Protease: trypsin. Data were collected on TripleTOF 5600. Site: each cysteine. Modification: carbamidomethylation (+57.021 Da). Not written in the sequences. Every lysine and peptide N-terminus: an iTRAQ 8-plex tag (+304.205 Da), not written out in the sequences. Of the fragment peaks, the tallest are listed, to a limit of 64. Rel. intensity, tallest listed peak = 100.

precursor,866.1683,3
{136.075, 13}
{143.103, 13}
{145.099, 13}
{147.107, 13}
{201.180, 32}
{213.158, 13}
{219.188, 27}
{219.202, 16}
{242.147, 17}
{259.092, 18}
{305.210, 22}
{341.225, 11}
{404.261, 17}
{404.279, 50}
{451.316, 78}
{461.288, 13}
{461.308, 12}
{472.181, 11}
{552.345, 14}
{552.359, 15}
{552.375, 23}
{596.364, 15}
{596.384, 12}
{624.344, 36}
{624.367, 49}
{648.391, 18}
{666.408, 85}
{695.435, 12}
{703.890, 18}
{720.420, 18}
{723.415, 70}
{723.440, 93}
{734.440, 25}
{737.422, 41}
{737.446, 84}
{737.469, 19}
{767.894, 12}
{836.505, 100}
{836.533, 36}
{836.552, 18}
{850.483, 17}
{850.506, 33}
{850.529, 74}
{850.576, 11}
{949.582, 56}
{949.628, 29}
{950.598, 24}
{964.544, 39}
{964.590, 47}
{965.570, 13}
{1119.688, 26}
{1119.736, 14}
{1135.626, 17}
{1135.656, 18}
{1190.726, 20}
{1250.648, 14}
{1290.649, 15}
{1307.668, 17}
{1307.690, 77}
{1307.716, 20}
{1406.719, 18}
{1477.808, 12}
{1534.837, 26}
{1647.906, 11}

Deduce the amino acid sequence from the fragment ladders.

The precursor sits at m/z 866.1683 with charge 3+, so the neutral mass is 2595.483 Da.

We read the y series from the C-terminus, starting from water plus a proton (19.018):
y1 451.316: +432.298 = K(+304.21)
y2 552.359: +101.043 = T
y3 666.408: +114.049 = N
y4 737.446: +71.038 = A
y5 850.529: +113.083 = L/I
y6 949.582: +99.053 = V
y8 1119.688: +170.106 = maybe A + V, or G + L/I; order not shown
y9 1190.726: +71.038 = A
Last y -> MH+ (whole peptide): 1405.76 = a gap that this step does not resolve

b ladder, read from the N-terminal end, beginning with a proton (1.007):
b1 404.279: +403.272 = V with the terminal +304.21
b2 461.308: +57.029 = G
b3 624.367: +163.059 = Y
b4 723.440: +99.073 = V
b5 836.505: +113.065 = L/I
b 1250.648: +414.143 = a gap that this step does not resolve

Across the two ladders, b 1250.648 to the complement of y 1190.726: 156.12 = a gap that this step does not resolve

These singly charged ions give only part of the sequence: VGYVL[gap 414.143][gap 156.12]A[gap 170.106]VLANTK. Mass does not tell L from I, so L stands for either.

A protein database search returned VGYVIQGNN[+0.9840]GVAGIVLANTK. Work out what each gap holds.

The gap of 414.143 is QGNN[+0.9840], calculated 414.150.
The gap of 156.12 is GV, calculated 156.090.
The gap of 170.106 is GI, calculated 170.106.
The whole peptide comes to 2595.485 Da, against 2595.483 measured.

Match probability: 95%
Fragment assignments:
ion	m/z
y1	451.316
y2	552.359
y3	666.408
y4	737.446
y5	850.529
y6	949.582
y8	1119.688
y9	1190.726
b1	404.279
b2	461.308
b3	624.367
b4	723.440
b5	836.505
b6	964.590
b8	1135.656
b9	1250.648
b10	1307.690
b12	1477.808
b13	1534.837
b14	1647.906
y3-H2O	648.391
y4-NH3	720.420
b10-NH3	1290.649
a3	596.364
a4	695.435
internal VI	213.158
internal IQ	242.147
imm(Y)	136.075
cleaved tag	305.210